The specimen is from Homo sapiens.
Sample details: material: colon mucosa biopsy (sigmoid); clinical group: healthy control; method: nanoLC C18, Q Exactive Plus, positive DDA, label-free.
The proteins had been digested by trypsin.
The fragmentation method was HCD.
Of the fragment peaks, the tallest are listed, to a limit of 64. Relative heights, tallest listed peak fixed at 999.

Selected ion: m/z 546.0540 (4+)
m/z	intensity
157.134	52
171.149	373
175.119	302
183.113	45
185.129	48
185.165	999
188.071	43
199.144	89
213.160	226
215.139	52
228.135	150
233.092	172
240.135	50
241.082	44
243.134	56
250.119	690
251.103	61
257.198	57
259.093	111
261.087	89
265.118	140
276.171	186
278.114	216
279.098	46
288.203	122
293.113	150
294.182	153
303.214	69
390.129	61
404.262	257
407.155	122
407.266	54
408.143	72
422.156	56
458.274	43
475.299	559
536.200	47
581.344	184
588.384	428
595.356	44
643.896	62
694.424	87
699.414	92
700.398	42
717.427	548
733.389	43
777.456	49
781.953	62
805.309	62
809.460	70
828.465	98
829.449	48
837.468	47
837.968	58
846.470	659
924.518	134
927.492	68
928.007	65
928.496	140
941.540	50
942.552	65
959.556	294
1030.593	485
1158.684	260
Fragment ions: y1 = 175.119 | y2 = 303.214 | y3 = 404.262 | y4 = 475.299 | y5 = 588.384 | y6 = 717.427 | y7 = 846.470 | y8 = 959.556 | y9 = 1030.593 | y10 = 1158.684 | y11 2+ = 643.896 | y13 2+ = 781.953 | y15 2+ = 928.007 | b2 = 213.160 | y4-NH3 = 458.274 | y6-H2O = 699.414 | y6-NH3 = 700.398 | y7-H2O = 828.465 | y7-NH3 = 829.449 | y8-H2O = 941.540 | y14-H2O 2+ = 837.468 | y14-NH3 2+ = 837.968 | a2 = 185.165 | internal AL-CO = 157.134 | internal AL = 185.129 | internal LE-CO = 215.139 | internal IN = 228.135 | internal EE-H2O = 241.082 | internal LE = 243.134 | internal NY-CO = 250.119 | internal KK = 257.198 | internal EE = 259.093 | internal YE-CO = 265.118 | internal FK = 276.171 | internal NY = 278.114 | internal YE = 293.113 | internal NYE = 407.155 | internal YEE = 422.156 | internal NYEE = 536.200
Leading candidate: VINYEEFKKALEELATKR (99%)
Mods: none; Chemical formula: C99H161N25O30; Calculated monoisotopic mass: 2180.1841 Da; Error: +1.3 ppm; Bonds covered: 14 of 17; Protein match: Tubulin polymerization-promoting protein family member 3 (TPPP3, Q9BW30); Observed mass: 2180.187 Da